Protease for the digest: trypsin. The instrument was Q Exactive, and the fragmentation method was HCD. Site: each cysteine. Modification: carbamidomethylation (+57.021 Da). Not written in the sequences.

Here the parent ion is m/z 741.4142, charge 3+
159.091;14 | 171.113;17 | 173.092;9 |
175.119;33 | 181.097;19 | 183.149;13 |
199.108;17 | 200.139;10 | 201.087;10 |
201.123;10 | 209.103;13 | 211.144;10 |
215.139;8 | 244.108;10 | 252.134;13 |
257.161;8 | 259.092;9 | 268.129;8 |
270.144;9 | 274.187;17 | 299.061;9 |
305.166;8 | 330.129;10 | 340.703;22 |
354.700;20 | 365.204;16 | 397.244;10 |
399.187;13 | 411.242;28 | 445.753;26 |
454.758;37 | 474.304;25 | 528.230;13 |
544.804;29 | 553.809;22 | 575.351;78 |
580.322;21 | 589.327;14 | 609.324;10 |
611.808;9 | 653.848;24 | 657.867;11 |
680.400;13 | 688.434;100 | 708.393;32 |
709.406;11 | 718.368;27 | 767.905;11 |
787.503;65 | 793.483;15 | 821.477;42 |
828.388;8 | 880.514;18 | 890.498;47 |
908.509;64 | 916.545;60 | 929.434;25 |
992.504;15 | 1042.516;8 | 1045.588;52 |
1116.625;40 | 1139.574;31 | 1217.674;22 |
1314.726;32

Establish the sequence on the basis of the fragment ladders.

Since the precursor at m/z 741.4142 has charge 3+, its neutral mass is 2221.221 Da.

From a start of water plus a proton (19.018), the y ions read from the C-terminal end:
y1 175.119: +156.101 = R
y2 274.187: +99.068 = V
y4 474.304: +200.117 = tentatively L/I + S, or T + V, order unknown
y5 575.351: +101.047 = T
y6 688.434: +113.083 = L/I
y7 787.503: +99.069 = V
y8 916.545: +129.042 = E
y9 1045.588: +129.043 = E
y10 1116.625: +71.037 = A
y11 1217.674: +101.049 = T
y12 1314.726: +97.052 = P
Step from the last y ion to MH+: 907.50 = a stretch of undetermined residues

b ladder, read from the N-terminal end, beginning with a proton (1.007):
b2 209.103: +208.096 = tentatively A + H, order unknown
b3 365.204: +156.101 = R
b5 609.324: +244.120 = tentatively F + P, or L/I + M, order unknown
b6 708.393: +99.069 = V
b7 821.477: +113.084 = L/I
b8 908.509: +87.032 = S

Putting the steps together: [208.096]R[244.120]VLSPTAEEVLT[200.117]VR. This is not a full sequence. I and L are not distinguished.

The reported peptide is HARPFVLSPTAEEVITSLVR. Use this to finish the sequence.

HA weighs 208.096, for the gap of 208.096.
PF weighs 244.121, for the gap of 244.120.
SL weighs 200.116, for the gap of 200.117.
Peptide mass: 2221.222 Da (calculated).

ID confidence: 99%
Assigned peaks:
  175.12 y_1
  274.19 y_2
  474.30 y_4
  575.35 y_5
  688.43 y_6
  787.50 y_7
  916.55 y_8
  1045.59 y_9
  1116.63 y_10
  1217.67 y_11
  1314.73 y_12
  657.87 y_12++
  209.10 b_2
  365.20 b_3
  609.32 b_5
  305.17 b_5++
  708.39 b_6
  354.70 b_6++
  821.48 b_7
  411.24 b_7++
  908.51 b_8
  454.76 b_8++
  553.81 b_10++
  589.33 b_11++
  653.85 b_12++
  718.37 b_13++
  767.91 b_14++
  257.16 y_2-NH3
  890.50 b_8-H2O
  445.75 b_8-H2O++
  544.80 b_10-H2O++
  580.32 b_11-H2O++
  680.40 a_6
  793.48 a_7
  880.51 a_8
  171.11 internal PT-CO
  173.09 internal TA
  181.10 internal PT-H2O
  199.11 internal PT
  201.09 internal AE
  201.12 internal LS
  215.14 internal IT
  252.13 internal PTA-H2O
  259.09 internal EE
  270.14 internal PTA
  330.13 internal AEE
  397.24 internal VLSP
  399.19 internal PTAE
  528.23 internal PTAEE